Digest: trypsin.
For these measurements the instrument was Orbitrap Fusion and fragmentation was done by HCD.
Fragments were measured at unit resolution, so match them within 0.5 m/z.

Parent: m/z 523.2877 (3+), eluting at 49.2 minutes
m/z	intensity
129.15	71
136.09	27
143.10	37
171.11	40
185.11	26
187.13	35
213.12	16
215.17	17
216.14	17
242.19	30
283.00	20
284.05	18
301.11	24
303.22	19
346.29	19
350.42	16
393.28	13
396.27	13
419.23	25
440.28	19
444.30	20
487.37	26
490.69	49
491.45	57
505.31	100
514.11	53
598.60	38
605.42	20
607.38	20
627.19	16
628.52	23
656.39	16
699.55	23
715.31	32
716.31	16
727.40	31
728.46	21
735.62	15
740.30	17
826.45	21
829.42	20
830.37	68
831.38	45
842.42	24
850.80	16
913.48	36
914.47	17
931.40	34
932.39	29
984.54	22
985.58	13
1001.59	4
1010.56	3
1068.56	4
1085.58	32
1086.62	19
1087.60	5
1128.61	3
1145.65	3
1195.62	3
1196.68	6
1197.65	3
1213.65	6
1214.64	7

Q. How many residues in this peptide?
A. Residues: 15.

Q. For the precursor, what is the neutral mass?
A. Mass (neutral) 1566.841 Da, computed as (m/z − 1.00728) × 3.

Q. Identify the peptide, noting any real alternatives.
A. {"VAALQTAADAFYKAK": "very strong, 99%"}

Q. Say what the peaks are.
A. y3 = 346.29, y5 = 656.39, y6 = 727.40, y7 = 842.42, y8 = 913.48, y9 = 984.54, y10 = 1085.58, y11 = 1213.65, y11 2+ = 607.38, y13 2+ = 699.55, y14 3+ = 490.69, b2 = 171.11, b3 = 242.19, y1-H2O = 129.15, y10-NH3 = 1068.56, y11-H2O = 1195.62, y11-NH3 = 1196.68, a2 = 143.10, immonium Y = 136.09, y8 isotope = 914.47, y9 isotope = 985.58, y10 isotope = 1086.62, y11-NH3 isotope = 1197.65

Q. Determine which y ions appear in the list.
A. y3, y5, y6, y7, y8, y9, y10, y11, y13 and y14.